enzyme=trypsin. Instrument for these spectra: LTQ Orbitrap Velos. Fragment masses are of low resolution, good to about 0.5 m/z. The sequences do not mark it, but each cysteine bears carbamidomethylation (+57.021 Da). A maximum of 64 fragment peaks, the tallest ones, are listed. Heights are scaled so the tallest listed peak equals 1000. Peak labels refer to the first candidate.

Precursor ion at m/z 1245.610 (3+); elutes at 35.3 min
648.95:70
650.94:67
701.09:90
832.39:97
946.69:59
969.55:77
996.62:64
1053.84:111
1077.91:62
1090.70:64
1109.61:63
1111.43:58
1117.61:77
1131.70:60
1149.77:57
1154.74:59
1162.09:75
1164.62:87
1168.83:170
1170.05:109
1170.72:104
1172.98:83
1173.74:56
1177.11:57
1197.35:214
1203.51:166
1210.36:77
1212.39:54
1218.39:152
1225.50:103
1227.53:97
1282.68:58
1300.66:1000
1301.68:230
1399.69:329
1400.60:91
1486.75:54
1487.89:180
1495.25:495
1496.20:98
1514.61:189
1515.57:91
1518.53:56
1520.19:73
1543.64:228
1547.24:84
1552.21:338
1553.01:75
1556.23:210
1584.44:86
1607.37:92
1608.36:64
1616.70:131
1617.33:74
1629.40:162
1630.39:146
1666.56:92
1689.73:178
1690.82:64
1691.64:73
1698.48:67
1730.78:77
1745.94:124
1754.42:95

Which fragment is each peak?
mz,ion
650.94,y11²⁺
832.39,y7
946.69,b16²⁺
969.55,y8
1053.84,b18²⁺
1168.83,b20²⁺
1172.98,y20²⁺
1203.51,y10
1218.39,b21²⁺
1282.68,y11-H2O
1300.66,y11
1301.68,y11 isotope
1399.69,y12
1400.60,y12 isotope
1487.89,b26²⁺
1495.25,y26²⁺
1514.61,y13
1515.57,y13 isotope
1547.24,b27-H2O²⁺
1552.21,y27²⁺
1556.23,b27²⁺
1616.70,y28²⁺
1666.56,b29²⁺
1698.48,y29²⁺
1745.94,y30-H2O²⁺

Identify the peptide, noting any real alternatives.
1. IILYENPNFTGKKMEIVDDDVPSFHAHGYQEK, probability 99%

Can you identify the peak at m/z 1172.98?
The peak at m/z 1172.98 belongs to y20²⁺, i.e. the last 20 residues (KMEIVDDDVPSFHAHGYQEK), charge 2+.

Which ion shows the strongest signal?
Peak m/z 1300.66 -> y11: the last 11 residues (PSFHAHGYQEK), charge 1+.